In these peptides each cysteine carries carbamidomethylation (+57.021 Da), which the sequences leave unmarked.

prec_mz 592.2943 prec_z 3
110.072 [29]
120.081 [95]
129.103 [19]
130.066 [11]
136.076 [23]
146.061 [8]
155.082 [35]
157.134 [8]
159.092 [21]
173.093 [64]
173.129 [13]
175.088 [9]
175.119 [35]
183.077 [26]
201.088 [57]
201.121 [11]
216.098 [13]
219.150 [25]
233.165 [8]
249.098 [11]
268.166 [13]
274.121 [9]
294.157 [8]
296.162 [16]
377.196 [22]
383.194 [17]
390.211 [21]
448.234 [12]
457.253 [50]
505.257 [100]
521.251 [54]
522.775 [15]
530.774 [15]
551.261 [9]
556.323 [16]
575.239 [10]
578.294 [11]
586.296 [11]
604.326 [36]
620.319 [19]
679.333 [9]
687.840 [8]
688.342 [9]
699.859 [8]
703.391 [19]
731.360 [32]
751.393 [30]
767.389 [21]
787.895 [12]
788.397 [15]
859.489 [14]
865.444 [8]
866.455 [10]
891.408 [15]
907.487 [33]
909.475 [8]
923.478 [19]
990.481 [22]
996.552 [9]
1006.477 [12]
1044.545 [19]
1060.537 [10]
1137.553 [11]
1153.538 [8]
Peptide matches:
- EALSW[Oxidation]QHGVFVGAAMR: 0.60
- EALSWQH[Oxidation]GVFVGAAMR: 0.25
- EALSWQHGVFVGAAM[Oxidation]R: 0.15
Positional isomers that this scan does not fully resolve.
Source protein: Phosphoenolpyruvate carboxykinase, cytosolic [GTP] (PCK1, P35558) | Protein positions: 446-461 | Measured neutral mass: 1773.861 Da
Peak identities, taking the likeliest candidate: immonium H (110.072), immonium F (120.081), immonium W (159.092), a2 (173.093), y1 (175.119), b2-H2O (183.077), b2 (201.088), int AAM (274.121), y6-NH3++ (294.157), b3-H2O (296.162), y3 (377.196), b4-H2O (383.194), y4 (448.234), y5 (505.257), y10++ (522.775), y11-NH3++ (578.294), prec-H2O+++ (586.296), y6 (604.326), y12-NH3++ (679.333), y12++ (687.840), y12++ isotope (688.342), y13++ (731.360), y7 (751.393), y14++ (787.895), y14++ isotope (788.397), y9 (907.487), b9-H2O (1006.477), y10 (1044.545), b10-H2O (1153.538)

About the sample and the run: The origin of the sample is Homo sapiens. Proteins were digested with trypsin. Acquired on Q Exactive with HCD.